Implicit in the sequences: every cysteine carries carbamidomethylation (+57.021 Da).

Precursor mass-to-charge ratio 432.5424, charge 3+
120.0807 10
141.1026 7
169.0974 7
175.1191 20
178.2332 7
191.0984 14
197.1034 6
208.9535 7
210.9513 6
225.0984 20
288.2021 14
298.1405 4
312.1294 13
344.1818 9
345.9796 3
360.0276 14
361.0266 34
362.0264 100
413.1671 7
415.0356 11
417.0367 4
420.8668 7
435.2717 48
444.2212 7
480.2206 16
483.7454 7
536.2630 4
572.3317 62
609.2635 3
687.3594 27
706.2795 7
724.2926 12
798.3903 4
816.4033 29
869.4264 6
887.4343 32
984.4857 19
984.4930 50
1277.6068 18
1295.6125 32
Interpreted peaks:
120.0807	Imm-F
141.1026	internal PA-CO
169.0974	internal PA
175.1191	y1
197.1034	a2
225.0984	b2
288.2021	y2
298.1405	internal PAE
312.1294	b3
344.1818	y5^2+
413.1671	internal PAED
435.2717	y3
444.2212	y7^2+
480.2206	b5
483.7454	y8-H2O^2+
536.2630	y9^2+
572.3317	y4
609.2635	b6
687.3594	y5
706.2795	b7-H2O
724.2926	b7
798.3903	y6-H2O
816.4033	y6
869.4264	y7-H2O
887.4343	y7
984.4930	y8
1295.6125	precursor
Best candidate: HSSPAEDHFLR
Posterior probability: 99%
Alternatives: n/a
Mass error: -0.1 ppm | Protein match: Phospholipase D3-like isoform X1 (LOC113505848, A0A7E5WVC6) | Location: 469-479 | Precursor neutral mass: 1294.605 Da | Stretches of unproven order: H1-S2

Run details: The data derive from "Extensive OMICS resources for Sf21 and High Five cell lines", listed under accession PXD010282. Species listed for the study: Spodoptera frugiperda and Trichoplusia ni. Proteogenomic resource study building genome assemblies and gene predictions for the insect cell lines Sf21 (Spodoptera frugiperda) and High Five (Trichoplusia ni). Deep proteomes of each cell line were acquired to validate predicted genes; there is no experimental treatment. Proteins were subjected to digestion with trypsin. These are deconvoluted peaks, so an ion of higher charge, the precursor included, can appear at its 1+ m/z.